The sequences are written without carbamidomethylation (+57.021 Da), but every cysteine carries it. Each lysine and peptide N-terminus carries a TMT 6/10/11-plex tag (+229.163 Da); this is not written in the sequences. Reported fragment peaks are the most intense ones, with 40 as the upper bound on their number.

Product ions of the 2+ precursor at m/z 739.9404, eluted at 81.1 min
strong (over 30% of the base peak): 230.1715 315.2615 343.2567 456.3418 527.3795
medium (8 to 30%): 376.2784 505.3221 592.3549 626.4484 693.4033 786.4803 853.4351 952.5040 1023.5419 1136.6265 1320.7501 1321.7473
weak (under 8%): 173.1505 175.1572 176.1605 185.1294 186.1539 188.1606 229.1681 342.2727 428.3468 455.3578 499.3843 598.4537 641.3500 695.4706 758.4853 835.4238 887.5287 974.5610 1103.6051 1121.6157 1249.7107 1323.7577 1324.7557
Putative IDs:
1. IIAVCTSEK (very strong)
PTMs: only the fixed ones
Calculated monoisotopic mass: 1477.8580 Da
Precursor error: +5.6 ppm
Share of listed intensity explained: 86%
Protein: MOSC domain containing protein (Dhaf_1402, B8FNT3)
Position in protein: 4-12
Species: Desulfitobacterium hafniense
Neutral mass: 1477.866 Da
Stretches of unproven order: none
Peak assignments:
y1	376.2784
y2	505.3221
y3	592.3549
y4	693.4033
y5	853.4351
y6	952.5040
y7	1023.5419
y8	1136.6265
b1	343.2567
b2	456.3418
b3	527.3795
b4	626.4484
b5	786.4803
b6	887.5287
b7	974.5610
b8	1103.6051
y5-18	835.4238
a1	315.2615
a2	428.3468
a3	499.3843
a4	598.4537
a5	758.4853
int. IA	185.1294
cleaved tag	230.1715

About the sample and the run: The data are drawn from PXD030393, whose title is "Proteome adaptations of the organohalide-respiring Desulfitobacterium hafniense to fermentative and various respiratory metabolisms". Organism(s): Desulfitobacterium hafniense DCB-2. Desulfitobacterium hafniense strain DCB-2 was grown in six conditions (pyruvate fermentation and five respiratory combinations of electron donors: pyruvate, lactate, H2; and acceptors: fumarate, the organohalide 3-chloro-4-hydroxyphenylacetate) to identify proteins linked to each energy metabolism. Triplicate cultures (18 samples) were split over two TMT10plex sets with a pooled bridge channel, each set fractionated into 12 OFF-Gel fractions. Conditions of this sample: strain: DCB-2; material: cells; extract: OFF-Gel peptide fraction; fraction: 07. enzyme=trypsin. Acquisition details: instrument Orbitrap Fusion Lumos, fragmentation HCD.